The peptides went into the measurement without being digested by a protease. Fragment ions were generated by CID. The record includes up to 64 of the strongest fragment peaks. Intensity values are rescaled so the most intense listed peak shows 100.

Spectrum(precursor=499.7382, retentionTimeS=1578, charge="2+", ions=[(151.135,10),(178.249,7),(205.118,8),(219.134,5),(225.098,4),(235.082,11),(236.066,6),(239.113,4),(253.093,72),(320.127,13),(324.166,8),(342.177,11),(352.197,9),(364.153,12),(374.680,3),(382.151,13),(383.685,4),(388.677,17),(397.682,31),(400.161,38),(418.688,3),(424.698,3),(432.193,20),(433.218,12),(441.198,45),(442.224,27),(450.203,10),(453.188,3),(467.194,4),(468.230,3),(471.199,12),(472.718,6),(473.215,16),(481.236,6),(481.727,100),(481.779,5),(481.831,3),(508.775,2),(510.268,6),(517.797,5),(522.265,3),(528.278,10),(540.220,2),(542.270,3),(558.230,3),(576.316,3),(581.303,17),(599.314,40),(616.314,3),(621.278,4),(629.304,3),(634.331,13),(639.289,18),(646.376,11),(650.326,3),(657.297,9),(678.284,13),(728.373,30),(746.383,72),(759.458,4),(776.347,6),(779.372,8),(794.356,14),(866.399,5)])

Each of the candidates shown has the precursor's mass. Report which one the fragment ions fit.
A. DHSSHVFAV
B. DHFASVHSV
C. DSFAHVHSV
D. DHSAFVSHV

Answer: B, DHFASVHSV.

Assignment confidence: 0.99
Peaks accounted for: 205.118 -> y2 +SV; 342.177 -> y3 +H; 528.278 -> y5 +SV; 599.314 -> y6 +A; 746.383 -> y7 +F; 442.224 -> y8^2 +H; 253.093 -> b2 +DH; 400.161 -> b3 +F; 471.199 -> b4 +A; 558.230 -> b5 +S; 657.297 -> b6 +V; 794.356 -> b7 +H; 397.682 -> b7^2; 441.198 -> b8^2 +S; 324.166 -> y3-H2O; 510.268 -> y5-H2O; 581.303 -> y6-H2O; 728.373 -> y7-H2O; 433.218 -> y8-H2O^2; 235.082 -> b2-H2O; 382.151 -> b3-H2O; 453.188 -> b4-H2O; 540.220 -> b5-H2O; 639.289 -> b6-H2O; 776.347 -> b7-H2O; 388.677 -> b7-H2O^2; 432.193 -> b8-H2O^2; 225.098 -> a2; 629.304 -> a6